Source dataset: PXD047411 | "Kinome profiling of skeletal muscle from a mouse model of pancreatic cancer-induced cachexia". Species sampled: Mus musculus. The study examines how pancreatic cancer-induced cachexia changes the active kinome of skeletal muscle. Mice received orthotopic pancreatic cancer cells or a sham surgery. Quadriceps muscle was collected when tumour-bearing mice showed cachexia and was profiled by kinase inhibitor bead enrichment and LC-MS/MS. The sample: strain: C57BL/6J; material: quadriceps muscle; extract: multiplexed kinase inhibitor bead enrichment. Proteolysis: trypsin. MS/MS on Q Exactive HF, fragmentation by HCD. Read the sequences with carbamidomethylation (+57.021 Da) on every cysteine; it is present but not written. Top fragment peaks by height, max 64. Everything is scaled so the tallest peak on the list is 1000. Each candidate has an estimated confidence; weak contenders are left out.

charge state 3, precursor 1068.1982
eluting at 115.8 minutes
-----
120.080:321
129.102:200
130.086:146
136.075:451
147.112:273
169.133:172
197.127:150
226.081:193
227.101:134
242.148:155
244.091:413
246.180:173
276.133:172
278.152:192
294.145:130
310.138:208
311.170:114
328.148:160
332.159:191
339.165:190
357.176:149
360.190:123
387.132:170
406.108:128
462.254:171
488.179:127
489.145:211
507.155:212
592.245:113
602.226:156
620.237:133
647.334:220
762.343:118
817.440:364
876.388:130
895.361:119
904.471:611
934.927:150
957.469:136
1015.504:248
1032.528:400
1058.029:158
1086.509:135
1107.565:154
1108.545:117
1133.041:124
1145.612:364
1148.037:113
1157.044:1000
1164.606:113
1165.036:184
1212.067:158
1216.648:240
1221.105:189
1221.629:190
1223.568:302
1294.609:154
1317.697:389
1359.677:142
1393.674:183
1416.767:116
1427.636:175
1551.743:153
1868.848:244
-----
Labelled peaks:
ion	m/z
y1 +K	147.112
y2 +V	246.180
y4 +SE	462.254
y6 +NA	647.334
y8 +GI	817.440
y9 +S	904.471
y10 +Q	1032.528
y11 +L	1145.612
y12 +A	1216.648
y13 +T	1317.697
y14 +V	1416.767
y20²⁺	1058.029
y21²⁺ +V	1107.565
y25²⁺	1359.677
b2 +EN	244.091
b3 +L	357.176
b6 +QNY	762.343
b7 +N	876.388
b12	1427.636
y1-H2O	129.102
y1-NH3	130.086
y10-NH3	1015.504
b2-H2O	226.081
b3-H2O	339.165
b16-NH3	1868.848
int(PV-CO)	169.133
int(PV)	197.127
int(LQ)	242.148
int(PVY)	360.190
imm. Y	136.075
Proposed peptides: {"ENLQNYNLVTDTPVYVTALQSGINASEVK plus a sodium ion in place of a proton (+21.982 Da), site not determined": "good"}